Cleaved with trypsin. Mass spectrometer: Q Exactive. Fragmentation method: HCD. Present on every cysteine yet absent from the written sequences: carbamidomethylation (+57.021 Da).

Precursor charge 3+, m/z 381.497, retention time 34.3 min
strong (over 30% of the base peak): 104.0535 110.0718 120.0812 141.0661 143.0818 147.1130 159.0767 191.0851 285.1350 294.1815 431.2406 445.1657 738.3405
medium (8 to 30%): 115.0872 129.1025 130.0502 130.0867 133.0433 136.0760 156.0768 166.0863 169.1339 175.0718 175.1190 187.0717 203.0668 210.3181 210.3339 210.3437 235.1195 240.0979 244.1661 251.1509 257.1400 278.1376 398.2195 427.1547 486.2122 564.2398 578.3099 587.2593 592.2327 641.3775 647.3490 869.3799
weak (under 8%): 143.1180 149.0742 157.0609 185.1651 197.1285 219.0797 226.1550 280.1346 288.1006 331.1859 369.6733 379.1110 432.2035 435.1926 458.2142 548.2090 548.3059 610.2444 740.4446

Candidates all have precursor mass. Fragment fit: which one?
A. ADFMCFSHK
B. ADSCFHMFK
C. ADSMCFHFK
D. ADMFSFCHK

The answer is ADSMCFHFK, option C.

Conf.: 99%
Peak identities:
110.07 → imm(H)
120.08 → imm(F)
738.34 → y5
445.17 → int CFH
104.05 → imm(M)
159.08 → a2
431.24 → y3
294.18 → y2
147.11 → y1
129.10 → y1-H2O
133.04 → imm(C(cam))
187.07 → b2
130.09 → y1-NH3
578.31 → y4
869.38 → y6
592.23 → int CFHF
432.20 → int FHF
369.67 → y5++
435.19 → y6++
379.11 → int SMC